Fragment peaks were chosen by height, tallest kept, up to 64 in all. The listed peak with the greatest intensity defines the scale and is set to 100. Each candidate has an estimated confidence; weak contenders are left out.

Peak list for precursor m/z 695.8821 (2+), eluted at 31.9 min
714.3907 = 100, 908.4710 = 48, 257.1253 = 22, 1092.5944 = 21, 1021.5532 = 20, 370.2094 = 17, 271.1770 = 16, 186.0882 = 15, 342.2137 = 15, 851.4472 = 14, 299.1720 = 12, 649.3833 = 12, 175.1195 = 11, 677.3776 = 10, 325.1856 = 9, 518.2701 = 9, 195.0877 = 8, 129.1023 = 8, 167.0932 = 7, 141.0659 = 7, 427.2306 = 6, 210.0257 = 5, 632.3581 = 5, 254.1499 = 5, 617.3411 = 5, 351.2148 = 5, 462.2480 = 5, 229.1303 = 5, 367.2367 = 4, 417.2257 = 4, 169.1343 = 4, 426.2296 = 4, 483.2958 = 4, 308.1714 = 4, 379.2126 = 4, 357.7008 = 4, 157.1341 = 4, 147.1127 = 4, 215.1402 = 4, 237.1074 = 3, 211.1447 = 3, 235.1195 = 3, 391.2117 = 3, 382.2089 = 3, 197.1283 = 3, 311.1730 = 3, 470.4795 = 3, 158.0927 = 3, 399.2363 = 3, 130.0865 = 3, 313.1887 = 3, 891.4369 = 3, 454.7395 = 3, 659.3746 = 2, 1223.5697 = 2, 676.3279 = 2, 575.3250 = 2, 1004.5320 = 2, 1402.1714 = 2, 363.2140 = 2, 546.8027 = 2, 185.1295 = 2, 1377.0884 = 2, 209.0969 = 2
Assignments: 175.1195 -> y_1 +R; 518.2701 -> y_6; 617.3411 -> y_7 +V; 714.3907 -> y_8 +P; 357.7008 -> y_8(2+); 851.4472 -> y_9 +H; 426.2296 -> y_9(2+); 908.4710 -> y_10 +G; 454.7395 -> y_10(2+); 1021.5532 -> y_11 +L; 1092.5944 -> y_12 +A; 546.8027 -> y_12(2+); 186.0882 -> b_3 +GGA; 299.1720 -> b_4 +I; 370.2094 -> b_5 +A; 483.2958 -> b_6 +L; 677.3776 -> b_8 +GH; 229.1303 -> y_2-NH3; 417.2257 -> y_9-H2O(2+); 1004.5320 -> y_11-NH3; 158.0927 -> a_3; 271.1770 -> a_4; 342.2137 -> a_5; 649.3833 -> a_8; 157.1341 -> AI-CO internal; 167.0932 -> GH-CO internal; 169.1343 -> PV-CO internal; 185.1295 -> AI internal; 195.0877 -> GH internal; 197.1283 -> PV internal; 235.1195 -> HP internal; 254.1499 -> PVG internal; 308.1714 -> LGH internal; 313.1887 -> GAIA internal; 325.1856 -> PVGA internal; 379.2126 -> ALGH internal; 391.2117 -> GHPV internal
Match: GGAIALGHPVGASGAR
Reliability: high, 99%
Runners-up: none close
Monoisotopic mass: 1389.7477 Da | Mass error: +1.4 ppm | Explained intensity: 78% | Backbone bonds with an ion: 9 of 15 | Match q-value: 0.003 | Peptide ends: one end was not made by the enzyme

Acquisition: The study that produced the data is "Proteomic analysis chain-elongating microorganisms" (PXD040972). Recorded for this sample: organism: Clostridium kluyveri-dominated enrichment culture; material: cell pellet; medium: mineral medium. Enzyme: trypsin. Instrument = Q Exactive; fragmentation = HCD.